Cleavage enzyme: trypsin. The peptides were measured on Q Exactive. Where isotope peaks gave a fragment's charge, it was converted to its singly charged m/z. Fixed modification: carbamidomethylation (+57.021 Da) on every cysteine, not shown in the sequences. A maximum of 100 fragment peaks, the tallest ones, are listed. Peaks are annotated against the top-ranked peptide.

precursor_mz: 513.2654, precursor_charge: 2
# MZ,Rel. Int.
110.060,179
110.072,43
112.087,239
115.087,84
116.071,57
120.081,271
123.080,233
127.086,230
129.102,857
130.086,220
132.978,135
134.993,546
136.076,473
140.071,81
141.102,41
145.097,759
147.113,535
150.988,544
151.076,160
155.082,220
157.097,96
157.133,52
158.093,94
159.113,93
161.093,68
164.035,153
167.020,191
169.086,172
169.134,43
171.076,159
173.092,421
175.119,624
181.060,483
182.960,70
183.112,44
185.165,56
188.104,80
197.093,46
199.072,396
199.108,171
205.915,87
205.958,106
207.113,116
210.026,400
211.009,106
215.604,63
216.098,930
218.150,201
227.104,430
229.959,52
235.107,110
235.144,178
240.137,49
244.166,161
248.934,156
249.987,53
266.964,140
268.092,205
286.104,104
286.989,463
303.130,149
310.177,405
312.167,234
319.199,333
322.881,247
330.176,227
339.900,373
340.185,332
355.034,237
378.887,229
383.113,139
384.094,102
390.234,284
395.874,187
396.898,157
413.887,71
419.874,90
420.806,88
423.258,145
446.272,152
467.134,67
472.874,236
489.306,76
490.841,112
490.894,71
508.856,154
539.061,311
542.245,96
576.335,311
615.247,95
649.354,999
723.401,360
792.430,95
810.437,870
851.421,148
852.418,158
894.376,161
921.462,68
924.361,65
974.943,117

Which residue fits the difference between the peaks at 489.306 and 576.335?
The separation is 87.029, consistent with serine (S) at residue mass 87.032.

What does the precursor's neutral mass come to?
Result 1024.516 Da; calc: (m/z − 1.00728) × 2.

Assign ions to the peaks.
y1 +K 147.113; y2 +A 218.150; y3 +T 319.199; y4 +A 390.234; y5 +V 489.306; y6 +S 576.335; y7 +F 723.401; y8 +S 810.437; b2 +SQ 216.098; b3 +S 303.130; y1-H2O 129.102; y1-NH3 130.086; y8-H2O 792.430; y9-NH3 921.462; b2-NH3 199.072; b3-NH3 286.104; a2 188.104; Imm-F 120.081

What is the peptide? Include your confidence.
SQSFSVATAK
Assignment confidence: near certain

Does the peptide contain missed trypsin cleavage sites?
It has none.

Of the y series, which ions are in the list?
y1, y2, y3, y4, y5, y6, y7 and y8.

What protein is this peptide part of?
Adaptive-response sensory kinase SasA (sasA, Q06904), residues 181 to 190 (not unique: other genes encoding it, 1).